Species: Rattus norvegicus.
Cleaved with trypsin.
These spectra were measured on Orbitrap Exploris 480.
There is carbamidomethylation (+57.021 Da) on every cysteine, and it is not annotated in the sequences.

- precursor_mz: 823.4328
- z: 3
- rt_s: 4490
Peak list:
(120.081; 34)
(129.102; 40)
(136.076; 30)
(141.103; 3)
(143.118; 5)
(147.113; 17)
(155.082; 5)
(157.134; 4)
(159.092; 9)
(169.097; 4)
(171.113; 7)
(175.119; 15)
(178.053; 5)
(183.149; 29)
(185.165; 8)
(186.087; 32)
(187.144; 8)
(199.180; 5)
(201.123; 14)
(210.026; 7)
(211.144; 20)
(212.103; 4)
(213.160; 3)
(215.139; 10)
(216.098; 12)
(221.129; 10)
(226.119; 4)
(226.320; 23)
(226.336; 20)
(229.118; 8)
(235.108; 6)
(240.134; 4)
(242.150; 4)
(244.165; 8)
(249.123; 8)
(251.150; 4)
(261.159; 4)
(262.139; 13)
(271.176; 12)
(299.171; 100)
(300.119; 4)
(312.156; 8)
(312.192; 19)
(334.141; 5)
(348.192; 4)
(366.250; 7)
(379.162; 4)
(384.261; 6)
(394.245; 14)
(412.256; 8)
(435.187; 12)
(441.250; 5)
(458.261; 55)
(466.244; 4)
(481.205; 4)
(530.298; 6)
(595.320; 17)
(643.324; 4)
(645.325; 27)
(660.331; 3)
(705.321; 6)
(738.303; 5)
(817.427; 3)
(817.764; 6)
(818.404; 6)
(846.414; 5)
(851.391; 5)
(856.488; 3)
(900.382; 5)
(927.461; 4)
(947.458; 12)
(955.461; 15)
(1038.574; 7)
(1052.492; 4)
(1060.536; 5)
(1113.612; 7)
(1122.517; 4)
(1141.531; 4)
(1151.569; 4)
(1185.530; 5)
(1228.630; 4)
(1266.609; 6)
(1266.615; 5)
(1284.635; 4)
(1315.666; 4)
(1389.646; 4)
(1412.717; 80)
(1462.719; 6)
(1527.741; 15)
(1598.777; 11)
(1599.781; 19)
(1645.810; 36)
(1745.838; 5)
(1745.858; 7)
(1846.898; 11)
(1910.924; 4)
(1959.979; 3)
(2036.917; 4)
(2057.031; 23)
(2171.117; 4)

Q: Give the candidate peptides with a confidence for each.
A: QGLLPLTFADPSDYNKIHPVDK
Certainty: almost certain, 99%

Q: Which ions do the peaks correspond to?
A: 120.081: immonium F | 129.102: y1-H2O+ | 136.076: immonium Y | 143.118: int GL-CO | 147.113: y1+ | 171.113: int GL | 183.149: int LP-CO | 186.087: b2+ | 187.144: int LT-CO | 211.144: int LP | 215.139: int LT | 221.129: int TF-CO | 249.123: int TF | 251.150: int IH | 262.139: y2+ | 271.176: a3+ | 299.171: b3+ | 300.119: int DPS | 312.156: int PVD | 312.192: int PLT | 334.141: int FAD | 384.261: a4+ | 394.245: b4-H2O+ | 412.256: b4+ | 435.187: int TFAD | 458.261: y4+ | 530.298: int PLTFA | 595.320: y5+ | 645.325: int PLTFAD | 705.321: int PSDYNK | 817.427: p-H2O+++ | 817.764: p-NH3+++ | 1113.612: y9+ | 1228.630: y10+ | 1315.666: y11+ | 1412.717: y12+ | 1527.741: y13+ | 1598.777: y14+ | 1599.781: y14+ isotope | 1745.858: y15+ | 1846.898: y16+ | 1959.979: y17+ | 2057.031: y18+

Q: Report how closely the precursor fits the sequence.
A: Calc. m/z 823.4322, error +0.7 ppm.

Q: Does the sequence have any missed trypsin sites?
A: Missed after K16; count 1.

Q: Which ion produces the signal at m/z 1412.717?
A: m/z 1412.717 is due to y12+, that is, the last 12 residues (PSDYNKIHPVDK), charge 1+.

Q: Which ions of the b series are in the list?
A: b2, b3 and b4.